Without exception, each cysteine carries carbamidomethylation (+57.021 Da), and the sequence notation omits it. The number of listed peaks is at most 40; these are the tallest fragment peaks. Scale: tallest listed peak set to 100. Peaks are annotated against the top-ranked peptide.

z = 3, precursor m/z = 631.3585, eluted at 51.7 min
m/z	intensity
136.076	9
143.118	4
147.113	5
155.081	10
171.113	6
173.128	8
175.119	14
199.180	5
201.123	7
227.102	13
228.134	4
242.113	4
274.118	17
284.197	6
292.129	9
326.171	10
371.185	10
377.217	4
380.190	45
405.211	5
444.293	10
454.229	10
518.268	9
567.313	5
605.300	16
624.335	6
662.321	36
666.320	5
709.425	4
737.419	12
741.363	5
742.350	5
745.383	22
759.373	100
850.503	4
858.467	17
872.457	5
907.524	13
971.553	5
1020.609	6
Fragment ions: 143.118 is a2 | 155.081 is int PG | 171.113 is b2 | 175.119 is y1 | 227.102 is int PE | 228.134 is int VQ | 242.113 is int PGS | 284.197 is b3 | 326.171 is int PEV | 371.185 is y8-H2O²⁺ | 380.190 is y8²⁺ | 454.229 is int PEVQ | 518.268 is y5 | 567.313 is int PEVQL | 605.300 is y6 | 624.335 is int PEVQLG | 662.321 is y7 | 709.425 is a7 | 737.419 is b7 | 741.363 is y8-H2O | 742.350 is y8-NH3 | 759.373 is y8 | 850.503 is b8 | 872.457 is y9 | 907.524 is b9 | 1020.609 is b10
Call: LGLPEVQLGLLPGSGGTQR
Confidence: secure
Modified residues: none
Chemical formula: C83H142N24O26
Matched intensity: 74%
Protein: enoyl-CoA hydratase (fadJ, B6EJ25)
Protein positions: 150-168
Measured neutral mass: 1891.054 Da
Likely co-fragmented peptide: GSFLIDADGLVR (2+), giving 292.129 is b3 | 405.211 is b4 | 444.293 is y4 | 745.383 is y7 | 858.467 is y8 | 971.553 is y9

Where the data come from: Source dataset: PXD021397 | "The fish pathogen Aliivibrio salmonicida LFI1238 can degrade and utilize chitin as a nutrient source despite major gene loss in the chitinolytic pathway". The sample derives from Aliivibrio salmonicida LFI1238. Sample details: strain: LFI1238; medium: minimal medium with 1% beta-chitin as sole carbon source; time: mid-exponential phase. Protein digestion was performed with trypsin. Note that the data were acquired on Q Exactive with HCD fragmentation.